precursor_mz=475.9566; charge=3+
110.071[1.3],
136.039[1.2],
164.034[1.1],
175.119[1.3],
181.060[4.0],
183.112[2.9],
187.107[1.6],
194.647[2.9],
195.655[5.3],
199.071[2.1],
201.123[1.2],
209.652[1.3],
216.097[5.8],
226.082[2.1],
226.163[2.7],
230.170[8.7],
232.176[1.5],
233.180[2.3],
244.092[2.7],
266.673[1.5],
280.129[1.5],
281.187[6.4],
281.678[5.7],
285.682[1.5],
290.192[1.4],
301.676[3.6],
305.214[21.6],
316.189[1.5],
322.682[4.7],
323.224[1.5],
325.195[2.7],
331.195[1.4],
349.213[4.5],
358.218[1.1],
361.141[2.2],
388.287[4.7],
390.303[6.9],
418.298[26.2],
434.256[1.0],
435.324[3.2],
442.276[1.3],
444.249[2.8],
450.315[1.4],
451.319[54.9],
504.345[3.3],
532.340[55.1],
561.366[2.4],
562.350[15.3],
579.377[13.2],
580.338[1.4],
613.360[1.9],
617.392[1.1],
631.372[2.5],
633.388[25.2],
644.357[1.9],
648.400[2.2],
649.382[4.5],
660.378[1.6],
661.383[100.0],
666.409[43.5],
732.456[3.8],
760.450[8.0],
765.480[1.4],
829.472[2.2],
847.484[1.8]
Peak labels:
451.319,y1
226.163,y1^2
579.377,y2
290.192,y2^2
666.409,y3
765.480,y4
418.298,b1
532.340,b2
661.383,b3
760.450,b4
847.484,b5
561.366,y2-H2O
562.350,y2-NH3
281.678,y2-NH3^2
648.400,y3-H2O
649.382,y3-NH3
325.195,y3-NH3^2
644.357,b3-NH3
829.472,b5-H2O
390.303,a1
504.345,a2
633.388,a3
732.456,a4
187.107,VS internal
216.097,SQ internal
226.082,NE-H2O internal
244.092,NE internal
305.214,tag ion
Assignment: [TMTpro]-LNEVSQK[TMTpro]
Est. probability: 99%
Modifications: a TMTpro tag on the N-terminus and a TMTpro tag on K7
Molecular formula: C50[13C]14H110N12[15N]4O19
Monoisotopic mass: 1424.8484 Da
Error: -0.3 ppm
Backbone bonds with an ion: 6 of 6
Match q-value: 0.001
Precursor neutral mass: 1424.848 Da

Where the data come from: Organism(s): Homo sapiens. Cleaved with trypsin. Spectra were acquired by HCD fragmentation; the instrument was Orbitrap Exploris 480.